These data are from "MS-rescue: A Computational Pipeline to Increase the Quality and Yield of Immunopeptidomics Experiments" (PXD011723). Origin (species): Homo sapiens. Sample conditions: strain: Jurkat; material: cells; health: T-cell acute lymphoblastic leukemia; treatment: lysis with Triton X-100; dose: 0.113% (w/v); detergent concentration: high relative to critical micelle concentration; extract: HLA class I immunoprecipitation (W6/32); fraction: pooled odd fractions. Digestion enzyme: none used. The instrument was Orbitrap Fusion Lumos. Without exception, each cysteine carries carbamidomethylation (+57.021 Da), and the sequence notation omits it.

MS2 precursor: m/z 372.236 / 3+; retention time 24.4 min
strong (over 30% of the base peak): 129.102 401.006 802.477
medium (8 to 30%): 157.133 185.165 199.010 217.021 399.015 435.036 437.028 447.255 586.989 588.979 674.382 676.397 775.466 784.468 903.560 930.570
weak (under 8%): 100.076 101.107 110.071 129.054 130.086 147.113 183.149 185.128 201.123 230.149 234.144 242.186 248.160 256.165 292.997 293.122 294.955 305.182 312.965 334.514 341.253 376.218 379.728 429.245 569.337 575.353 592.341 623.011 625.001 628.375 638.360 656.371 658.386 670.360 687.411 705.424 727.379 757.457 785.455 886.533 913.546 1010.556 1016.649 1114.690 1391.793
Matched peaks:
* 147.11 = y1 +K
* 234.14 = y2 +S
* 592.34 = y5 +RTT
* 705.42 = y6 +I
* 802.48 = y7 +P
* 930.57 = y8 +K
* 185.13 = b2 +AL
* 129.10 = y1-H2O
* 130.09 = y1-NH3
* 687.41 = y6-H2O
* 784.47 = y7-H2O
* 785.46 = y7-NH3
* 913.55 = y8-NH3
* 157.13 = a2
* 1114.69 = prec
* 569.34 = internal PIRTT
* 656.37 = internal PIRTTS
* 101.11 = immonium K
Peptide: ALKPIRTTSK - confident, 99%
Calculated mass: 1113.6870 Da
Explained intensity: 44%
Bond coverage: 6 of 9
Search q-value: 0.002
Species: Homo sapiens
Neutral mass: 1113.686 Da
Residues the ladder does not order: A1-L2, R6-T8